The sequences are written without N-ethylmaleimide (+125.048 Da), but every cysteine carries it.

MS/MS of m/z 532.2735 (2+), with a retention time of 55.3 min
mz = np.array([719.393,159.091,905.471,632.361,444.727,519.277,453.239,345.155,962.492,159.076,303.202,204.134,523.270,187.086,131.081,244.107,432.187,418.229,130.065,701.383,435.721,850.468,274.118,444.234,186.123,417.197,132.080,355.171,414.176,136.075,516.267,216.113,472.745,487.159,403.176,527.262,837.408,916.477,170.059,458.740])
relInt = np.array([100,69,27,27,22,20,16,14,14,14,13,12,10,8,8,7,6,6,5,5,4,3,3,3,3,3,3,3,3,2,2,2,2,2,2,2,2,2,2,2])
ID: TGWSLTDVGK
Confidence in the match: 0.99
Alternative assignments: -
Calculated monoisotopic mass: 1062.5346 Da
Share of listed intensity explained: 90%
Bond coverage: 8 of 9
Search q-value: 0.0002
Fragment matches: y7+ (719.393), Imm-W (159.091), y8+ (905.471), y6+ (632.361), y8-NH3++ (444.727), y5+ (519.277), y8++ (453.239), b3+ (345.155), y9+ (962.492), b2+ (159.076), y3+ (303.202), y2+ (204.134), precursor-H2O++ (523.270), a2+ (131.081), internal-GW (244.107), b4+ (432.187), y4+ (418.229), y7-H2O+ (701.383), internal-WS (274.118), y8-H2O++ (444.234), y2-H2O+ (186.123), internal-SLTD (417.197), b4-H2O+ (414.176), internal-GW-CO (216.113), y9-H2O++ (472.745), b5-H2O+ (527.262)

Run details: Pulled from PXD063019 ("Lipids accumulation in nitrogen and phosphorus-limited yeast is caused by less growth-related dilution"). The study's record names Yarrowia lipolytica and Rhodotorula toruloides. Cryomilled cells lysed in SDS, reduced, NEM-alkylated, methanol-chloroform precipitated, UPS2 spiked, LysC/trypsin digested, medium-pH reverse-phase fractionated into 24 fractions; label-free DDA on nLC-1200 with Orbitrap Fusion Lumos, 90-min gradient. The sample: strain: IFO0880; material: cells; method: label-free data-dependent acquisition, Orbitrap Fusion Lumos. Proteins were digested with trypsin. Spectra were acquired by HCD fragmentation.